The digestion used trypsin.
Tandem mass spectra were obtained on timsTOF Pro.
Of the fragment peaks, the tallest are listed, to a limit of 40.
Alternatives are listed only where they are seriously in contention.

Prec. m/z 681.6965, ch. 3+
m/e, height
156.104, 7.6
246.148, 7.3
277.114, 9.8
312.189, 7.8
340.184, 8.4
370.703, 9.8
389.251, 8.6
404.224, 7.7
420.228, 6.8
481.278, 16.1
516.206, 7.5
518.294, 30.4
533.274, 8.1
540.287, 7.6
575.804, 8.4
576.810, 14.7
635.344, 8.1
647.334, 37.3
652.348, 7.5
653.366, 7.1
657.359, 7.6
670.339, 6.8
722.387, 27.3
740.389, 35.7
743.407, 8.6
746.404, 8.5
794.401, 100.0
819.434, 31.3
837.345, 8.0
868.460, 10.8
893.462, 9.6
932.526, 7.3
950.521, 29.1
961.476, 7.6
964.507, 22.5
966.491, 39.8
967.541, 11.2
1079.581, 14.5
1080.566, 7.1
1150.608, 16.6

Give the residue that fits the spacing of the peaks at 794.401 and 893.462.
The two peaks differ by 99.061; this matches valine (V), residue mass 99.068.

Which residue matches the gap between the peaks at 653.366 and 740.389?
It works out to 87.023, which fits serine (S) (residue mass 87.032).

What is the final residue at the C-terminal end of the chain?
Arginine, R.

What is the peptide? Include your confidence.
PAALQTASPIEAVFEEITR
Reliability: confident, 99%

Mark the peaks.
340.18: int PIE
389.25: y(3)
481.28: b(5)
518.29: y(4)
635.34: b(7)-18
647.33: y(5)
652.35: y(11)(2+)
653.37: b(7)
657.36: int PIEAVF
722.39: b(8)-18
740.39: b(8)
794.40: y(6)
819.43: b(9)-18
893.46: y(7)
932.53: b(10)-18
950.52: b(10)
964.51: y(8)
1079.58: b(11)
1150.61: b(12)

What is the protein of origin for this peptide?
Iron-sulfur cluster carrier protein (SAMN05444388_101619, A0A1M5GYD4), residues 325 to 343.

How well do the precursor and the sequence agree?
Theoretical m/z 681.6967; mass error -0.4 ppm.

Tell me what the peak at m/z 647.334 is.
The ion at m/z 647.334 is y(5), corresponding to the last 5 residues (EEITR), charge 1+.

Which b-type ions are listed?
b5, b7, b8, b10, b11 and b12.